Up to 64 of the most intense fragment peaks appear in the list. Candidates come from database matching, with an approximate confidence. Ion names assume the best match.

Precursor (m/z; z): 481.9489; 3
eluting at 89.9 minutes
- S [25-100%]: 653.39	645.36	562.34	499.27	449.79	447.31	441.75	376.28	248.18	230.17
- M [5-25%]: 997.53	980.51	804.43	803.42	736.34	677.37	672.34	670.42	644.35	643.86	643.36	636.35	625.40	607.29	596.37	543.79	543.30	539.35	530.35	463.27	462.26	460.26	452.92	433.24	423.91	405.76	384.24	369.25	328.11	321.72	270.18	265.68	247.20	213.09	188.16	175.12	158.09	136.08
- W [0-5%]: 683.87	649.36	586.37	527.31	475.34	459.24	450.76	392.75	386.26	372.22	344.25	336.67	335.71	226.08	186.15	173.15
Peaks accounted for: 230.17 (whole tag), 376.28 (y1+), 447.31 (y2+), 441.75 (b7++), 499.27 (b8++), 653.39 (b5-NH3+), 562.34 (y3+), 596.37 (b4-NH3+), 677.37 (y4+), 997.53 (b8+), 539.35 (b3-NH3+), 213.09 (internal PD), 670.42 (b5+), 270.18 (b3-NH3++), 328.11 (internal PDD), 384.24 (b6++), 433.24 (b7-NH3++), 980.51 (b8-NH3+), 335.71 (b5++)
Putative peptide: [+229.1629]-RLGGGPDDAK[+229.1629]
Chance of being right: 0.99
PTMs: a TMT 6/10/11-plex tag on the N-terminus and a TMT 6/10/11-plex tag on K10 | Elemental formula: C56[13C]8H108N16[15N]2O19 | Matched intensity: 54% | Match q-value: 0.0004 | Source protein: RAC-gamma serine/threonine-protein kinase (AKT3, Q9Y243) | Location: 388-397 | Measured neutral mass: 1442.825 Da

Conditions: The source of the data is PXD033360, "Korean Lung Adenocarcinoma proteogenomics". Taxon: Homo sapiens. The sample: material: lung tissue; clinical group: never-smoker lung adenocarcinoma without EGFR or ALK alteration; extract: tryptic peptides, high-pH reversed-phase fraction, global proteome; fraction: 17. Proteolysis: trypsin. Peptides were fragmented with HCD and the spectra were recorded on Q Exactive.